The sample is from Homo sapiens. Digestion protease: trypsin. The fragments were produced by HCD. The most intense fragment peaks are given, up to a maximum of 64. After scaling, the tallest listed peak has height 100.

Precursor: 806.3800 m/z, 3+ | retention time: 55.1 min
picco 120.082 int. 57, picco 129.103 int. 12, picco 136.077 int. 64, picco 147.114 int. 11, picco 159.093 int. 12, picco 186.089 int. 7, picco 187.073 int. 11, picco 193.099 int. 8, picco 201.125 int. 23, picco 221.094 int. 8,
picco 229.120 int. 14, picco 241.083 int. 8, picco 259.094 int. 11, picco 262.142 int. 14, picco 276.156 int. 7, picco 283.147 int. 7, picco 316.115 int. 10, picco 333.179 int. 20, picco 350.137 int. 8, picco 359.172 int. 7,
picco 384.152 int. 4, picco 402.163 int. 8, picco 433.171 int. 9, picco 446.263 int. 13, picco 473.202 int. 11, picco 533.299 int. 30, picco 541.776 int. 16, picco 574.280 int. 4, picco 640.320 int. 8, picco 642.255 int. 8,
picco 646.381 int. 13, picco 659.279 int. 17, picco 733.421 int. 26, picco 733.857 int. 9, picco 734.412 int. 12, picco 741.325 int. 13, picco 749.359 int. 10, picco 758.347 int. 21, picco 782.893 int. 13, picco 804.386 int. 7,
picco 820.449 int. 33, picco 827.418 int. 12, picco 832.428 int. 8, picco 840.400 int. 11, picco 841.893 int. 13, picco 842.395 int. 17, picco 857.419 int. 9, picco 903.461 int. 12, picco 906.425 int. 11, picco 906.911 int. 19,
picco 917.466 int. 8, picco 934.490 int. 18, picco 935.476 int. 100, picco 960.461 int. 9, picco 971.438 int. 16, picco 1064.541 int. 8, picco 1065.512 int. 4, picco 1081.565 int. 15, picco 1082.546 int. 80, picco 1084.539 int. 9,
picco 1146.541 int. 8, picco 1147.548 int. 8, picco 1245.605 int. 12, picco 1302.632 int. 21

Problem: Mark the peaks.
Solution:
m/z 120.08: Imm-F
m/z 129.10: y1-18
m/z 136.08: Imm-Y
m/z 147.11: y1
m/z 159.09: Imm-W
m/z 186.09: b2
m/z 187.07: internal EG
m/z 193.10: internal GY-28
m/z 201.13: internal SL
m/z 221.09: internal GY
m/z 229.12: internal VE
m/z 241.08: internal EE-18
m/z 259.09: internal EE
m/z 262.14: y2
m/z 316.12: internal EEG
m/z 333.18: y3
m/z 350.14: internal EGY
m/z 359.17: internal TAW
m/z 384.15: b4-18
m/z 402.16: b4
m/z 446.26: y4
m/z 473.20: b5
m/z 533.30: y5
m/z 541.78: y10^2
m/z 642.26: b6-17
m/z 646.38: y6
m/z 659.28: b6
m/z 733.42: y7
m/z 741.33: b7-17
m/z 758.35: b7
m/z 820.45: y8
m/z 840.40: b8-17
m/z 857.42: b8
m/z 917.47: y9-18
m/z 935.48: y9
m/z 1064.54: y10-18
m/z 1065.51: y10-17
m/z 1082.55: y10
m/z 1245.61: y11
m/z 1302.63: y12

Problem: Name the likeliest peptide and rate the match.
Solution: ANDTAWVVEEGYFN(deam)SSLSLADK
Estimated confidence: 0.99

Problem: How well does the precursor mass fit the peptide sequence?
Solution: A theoretical m/z of 806.3763 puts the error at +4.6 ppm.